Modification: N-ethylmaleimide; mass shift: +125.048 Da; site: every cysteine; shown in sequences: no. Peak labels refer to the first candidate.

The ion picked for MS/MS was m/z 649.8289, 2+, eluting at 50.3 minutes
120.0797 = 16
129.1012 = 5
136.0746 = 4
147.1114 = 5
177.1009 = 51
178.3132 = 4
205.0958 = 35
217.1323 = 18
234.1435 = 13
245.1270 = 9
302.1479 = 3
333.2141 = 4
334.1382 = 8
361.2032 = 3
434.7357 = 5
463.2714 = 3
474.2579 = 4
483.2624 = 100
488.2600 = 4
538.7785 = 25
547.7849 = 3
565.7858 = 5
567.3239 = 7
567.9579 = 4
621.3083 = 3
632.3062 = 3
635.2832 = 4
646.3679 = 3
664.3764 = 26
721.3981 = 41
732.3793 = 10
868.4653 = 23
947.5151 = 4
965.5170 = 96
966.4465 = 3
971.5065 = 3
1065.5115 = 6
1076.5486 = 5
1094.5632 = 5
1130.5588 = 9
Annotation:
y1: 147.11
y2: 234.14
y3: 333.21
y5: 567.32
y6: 664.38
y7: 721.40
y7^2: 361.20
y8: 868.47
y8^2: 434.74
y9: 965.52
y9^2: 483.26
y10: 1094.56
y10^2: 547.78
y11^2: 621.31
b2: 205.10
b3: 334.14
b6: 635.28
b9: 966.45
b10: 1065.51
y1-H2O: 129.10
y6-H2O: 646.37
y9-H2O: 947.52
y9-H2O^2: 474.26
y10-H2O: 1076.55
y10-H2O^2: 538.78
a2: 177.10
int PF-CO: 217.13
int PF: 245.13
int PFG: 302.15
imm. F: 120.08
Likeliest peptide: GFEPFGPPHVSK
Confidence: confident, 99%
Mods: none
Chemical formula: C62H87N15O16
Explained intensity: 92%
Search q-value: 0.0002
Observed mass: 1297.643 Da
Order not fixed by the main ion series: P8-H9

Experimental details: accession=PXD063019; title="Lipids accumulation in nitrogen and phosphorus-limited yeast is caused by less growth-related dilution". Species in the dataset: Yarrowia lipolytica and Rhodotorula toruloides. Sample conditions: strain: IFO0880; material: cells; method: label-free data-dependent acquisition, Orbitrap Fusion Lumos. enzyme=trypsin. The method of fragmentation was HCD.